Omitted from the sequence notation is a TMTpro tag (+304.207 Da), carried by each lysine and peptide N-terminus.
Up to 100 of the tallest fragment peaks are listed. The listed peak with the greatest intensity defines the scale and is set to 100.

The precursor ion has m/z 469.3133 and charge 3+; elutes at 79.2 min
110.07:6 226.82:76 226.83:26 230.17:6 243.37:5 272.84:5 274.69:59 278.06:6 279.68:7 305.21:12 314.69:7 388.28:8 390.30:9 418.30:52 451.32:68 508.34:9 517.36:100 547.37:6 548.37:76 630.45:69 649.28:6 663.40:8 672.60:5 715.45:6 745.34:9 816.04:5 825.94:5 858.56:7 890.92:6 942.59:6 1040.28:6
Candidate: LVLIDPK
Conf.: 99%
Competing matches: none in contention
Mods: only the fixed ones; Elemental formula: C54[13C]14H118N10[15N]4O16; Error: -1.5 ppm; Source protein: Cell division protein FtsK (ftsK, Q6MRN4); Precursor neutral mass: 1404.918 Da
Peak annotations:
274.69 y2++
305.21 whole tag
390.30 a1
418.30 b1
451.32 y1
517.36 b2
548.37 y2
630.45 b3
663.40 y3
858.56 b5

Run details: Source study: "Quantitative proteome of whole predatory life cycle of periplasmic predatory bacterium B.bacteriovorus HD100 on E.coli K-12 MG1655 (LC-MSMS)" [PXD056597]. The sample originates from Bdellovibrio bacteriovorus HD100. Recorded for this sample: strain: HD100 and K-12 MG1655; material: cell pellet; genotype: wild type; medium: Ca/HEPES buffer. Proteolysis was carried out with trypsin. Tandem mass spectra were obtained on Orbitrap Fusion Lumos.